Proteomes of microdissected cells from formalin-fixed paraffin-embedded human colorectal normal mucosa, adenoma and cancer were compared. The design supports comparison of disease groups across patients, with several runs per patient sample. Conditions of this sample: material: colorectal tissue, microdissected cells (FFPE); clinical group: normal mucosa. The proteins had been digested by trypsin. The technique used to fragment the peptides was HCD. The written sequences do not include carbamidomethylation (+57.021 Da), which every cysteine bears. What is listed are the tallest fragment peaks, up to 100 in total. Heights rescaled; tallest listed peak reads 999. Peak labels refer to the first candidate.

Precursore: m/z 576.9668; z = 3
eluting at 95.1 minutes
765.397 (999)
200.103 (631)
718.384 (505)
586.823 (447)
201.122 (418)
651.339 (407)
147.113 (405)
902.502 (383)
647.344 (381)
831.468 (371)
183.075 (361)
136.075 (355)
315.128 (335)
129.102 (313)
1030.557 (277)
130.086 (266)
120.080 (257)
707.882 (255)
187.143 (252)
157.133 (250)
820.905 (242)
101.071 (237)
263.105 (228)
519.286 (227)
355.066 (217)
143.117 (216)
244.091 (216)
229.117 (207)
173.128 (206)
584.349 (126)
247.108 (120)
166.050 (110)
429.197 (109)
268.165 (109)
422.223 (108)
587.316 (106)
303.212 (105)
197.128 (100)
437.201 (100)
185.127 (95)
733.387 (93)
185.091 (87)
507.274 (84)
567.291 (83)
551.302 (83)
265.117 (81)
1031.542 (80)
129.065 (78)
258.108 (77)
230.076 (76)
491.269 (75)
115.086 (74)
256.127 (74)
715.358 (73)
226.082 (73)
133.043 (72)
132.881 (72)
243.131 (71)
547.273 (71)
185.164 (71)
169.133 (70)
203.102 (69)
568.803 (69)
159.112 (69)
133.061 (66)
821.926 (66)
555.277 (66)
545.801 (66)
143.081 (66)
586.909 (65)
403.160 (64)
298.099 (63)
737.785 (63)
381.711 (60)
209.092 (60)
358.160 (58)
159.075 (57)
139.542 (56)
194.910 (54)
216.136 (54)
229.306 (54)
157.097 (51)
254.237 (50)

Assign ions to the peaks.
147.113 = y1, 303.212 = y2, 519.286 = y4, 647.344 = y5, 718.384 = y6, 831.468 = y7, 902.502 = y8, 1030.557 = y9, 551.302 = y10²⁺, 586.823 = y11²⁺, 651.339 = y12²⁺, 707.882 = y13²⁺, 765.397 = y14²⁺, 200.103 = b2, 315.128 = b3, 129.102 = y1-H2O, 130.086 = y1-NH3, 507.274 = y9-NH3²⁺, 820.905 = y15-NH3²⁺, 183.075 = b2-NH3, 298.099 = b3-NH3, 115.086 = internal-AA-CO, 143.081 = internal-AA, 157.133 = internal-AL-CO, 185.127 = internal-AL, 201.122 = internal-DL-CO, 229.117 = internal-DL, 243.131 = internal-LE, 244.091 = internal-QD, 358.160 = internal-DLE, 429.197 = internal-DLEA, 101.071 = immonium Q

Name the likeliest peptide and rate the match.
AQDLEAAQALAQSERK - 0.99

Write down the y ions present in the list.
y1, y2, y4, y5, y6, y7, y8, y9, y10, y11, y12, y13 and y14.

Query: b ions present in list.
b2 and b3.

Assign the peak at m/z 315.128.
m/z 315.128 is identified as b3, representing the first 3 residues (AQD), charge 1+.